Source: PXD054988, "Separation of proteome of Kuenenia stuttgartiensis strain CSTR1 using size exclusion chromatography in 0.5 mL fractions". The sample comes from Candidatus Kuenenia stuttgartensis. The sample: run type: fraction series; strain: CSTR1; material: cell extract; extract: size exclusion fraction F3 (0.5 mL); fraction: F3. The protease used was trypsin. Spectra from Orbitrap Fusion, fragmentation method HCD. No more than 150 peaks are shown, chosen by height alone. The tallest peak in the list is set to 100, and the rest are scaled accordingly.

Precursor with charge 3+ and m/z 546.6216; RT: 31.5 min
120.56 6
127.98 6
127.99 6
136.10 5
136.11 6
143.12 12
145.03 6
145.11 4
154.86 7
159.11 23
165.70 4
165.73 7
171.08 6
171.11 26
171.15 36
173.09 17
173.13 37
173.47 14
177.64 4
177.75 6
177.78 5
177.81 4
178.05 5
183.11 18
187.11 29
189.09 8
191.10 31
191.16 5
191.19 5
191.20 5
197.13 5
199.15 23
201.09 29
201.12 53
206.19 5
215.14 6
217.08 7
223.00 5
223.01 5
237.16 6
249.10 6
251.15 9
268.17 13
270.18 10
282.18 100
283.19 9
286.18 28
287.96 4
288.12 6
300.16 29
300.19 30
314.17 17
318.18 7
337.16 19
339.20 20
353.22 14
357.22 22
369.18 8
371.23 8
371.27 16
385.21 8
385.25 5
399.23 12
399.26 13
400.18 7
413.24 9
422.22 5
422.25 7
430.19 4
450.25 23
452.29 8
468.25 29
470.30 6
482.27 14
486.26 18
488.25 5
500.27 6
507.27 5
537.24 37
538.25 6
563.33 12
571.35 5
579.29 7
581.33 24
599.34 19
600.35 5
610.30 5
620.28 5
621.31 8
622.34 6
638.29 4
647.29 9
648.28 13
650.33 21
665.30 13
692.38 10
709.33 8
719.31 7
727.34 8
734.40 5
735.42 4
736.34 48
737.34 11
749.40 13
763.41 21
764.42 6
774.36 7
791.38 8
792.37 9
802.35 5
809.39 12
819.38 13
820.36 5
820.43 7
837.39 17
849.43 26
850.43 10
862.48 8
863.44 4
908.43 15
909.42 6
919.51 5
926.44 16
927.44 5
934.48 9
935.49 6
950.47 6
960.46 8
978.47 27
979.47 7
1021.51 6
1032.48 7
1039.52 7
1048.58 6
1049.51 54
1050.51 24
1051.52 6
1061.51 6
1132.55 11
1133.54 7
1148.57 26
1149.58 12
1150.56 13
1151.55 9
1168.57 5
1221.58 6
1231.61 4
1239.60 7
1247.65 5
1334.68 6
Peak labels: y2-H2O 173.09, a2 173.13, b2-H2O 183.11, y2 191.10, b2 201.12, int. SVV-H2O 268.17, int. VVA 270.18, b3-H2O 282.18, b3-H2O iso1 283.19, int. SVV 286.18, y3-H2O 288.12, int. VAE 300.16, b3 300.19, int. AEI 314.17, int. AQH 337.16, int. SVVA 357.22, a4 371.27, int. AEIA 385.21, int. VVAE 399.23, b4 399.26, int. LGND 400.18, int. VAEI 413.24, int. HLGN 422.22, int. IAQH 450.25, b5-H2O 452.29, b5 470.30, a6 571.35, b11++ 581.33, b6 599.34, b6 iso1 600.35, y7-H2O 709.33, y7 727.34, y8-H2O 837.39, y9-H2O 908.43, y9-NH3 909.42, y9 926.44, y9 iso1 927.44, y10-H2O 1021.51, y10 1039.52, b10 1048.58, y11-H2O 1150.56, y11-H2O iso1 1151.55, y11 1168.57, y12-H2O 1221.58, y12 1239.60
Suggested sequence: ISVVAEIAQHLGNDTA
Match probability: 99%
Modified residues: none | Error: +0.6 ppm | Intensity explained: 39% | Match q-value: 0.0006 | Taxon: Kuenenia stuttgartiensis | Neutral mass: 1636.843 Da